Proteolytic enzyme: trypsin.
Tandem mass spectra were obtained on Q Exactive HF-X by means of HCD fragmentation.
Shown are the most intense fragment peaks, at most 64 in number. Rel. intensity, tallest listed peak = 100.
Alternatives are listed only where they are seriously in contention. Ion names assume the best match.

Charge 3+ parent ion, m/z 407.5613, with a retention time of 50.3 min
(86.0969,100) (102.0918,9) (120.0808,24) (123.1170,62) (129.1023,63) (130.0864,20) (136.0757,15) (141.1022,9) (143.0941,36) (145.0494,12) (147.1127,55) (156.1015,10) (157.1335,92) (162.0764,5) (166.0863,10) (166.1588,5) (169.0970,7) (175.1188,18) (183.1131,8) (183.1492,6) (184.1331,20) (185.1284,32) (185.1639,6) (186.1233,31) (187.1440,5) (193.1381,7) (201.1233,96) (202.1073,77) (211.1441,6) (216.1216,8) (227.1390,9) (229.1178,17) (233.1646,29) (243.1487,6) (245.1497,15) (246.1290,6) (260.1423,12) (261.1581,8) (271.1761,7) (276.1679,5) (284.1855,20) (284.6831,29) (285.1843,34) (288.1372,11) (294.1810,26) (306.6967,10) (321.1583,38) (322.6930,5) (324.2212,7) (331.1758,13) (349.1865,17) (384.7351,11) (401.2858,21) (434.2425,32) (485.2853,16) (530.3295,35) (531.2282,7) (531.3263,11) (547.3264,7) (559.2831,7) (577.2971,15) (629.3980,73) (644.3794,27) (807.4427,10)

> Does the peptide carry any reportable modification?
The answer is yes: propionamide on C9.

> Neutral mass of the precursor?
1219.662 Da, where the mass equals 3 times (m/z − 1.00728).

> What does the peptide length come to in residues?
It contains 10 residues.

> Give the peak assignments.
L/I immonium (86.10); a2 (201.12); y1-18 (129.10); y1 (147.11); y2 (321.16); y3 (434.24); y5 (644.38); y1-17 (130.09); b2 (229.12); internal GKY (349.19); b5 (577.30); Y immonium (136.08); y6 (807.44); y4 (547.33); b5-18 (559.28); y5(2+) (322.69)

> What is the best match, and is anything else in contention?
{"DLGKYPILC(pam)K": "90%"}

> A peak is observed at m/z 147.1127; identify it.
The signal at m/z 147.1127 corresponds to y1, namely the last residue (K), charge 1+.

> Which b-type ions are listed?
b2 and b5.

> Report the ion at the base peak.
m/z 86.0969 is labelled L/I immonium, which refers to the immonium ion of leucine or isoleucine.

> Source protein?
Receptor expression-enhancing protein (Esi_0038_0152, D8LM28), residues 14 to 23.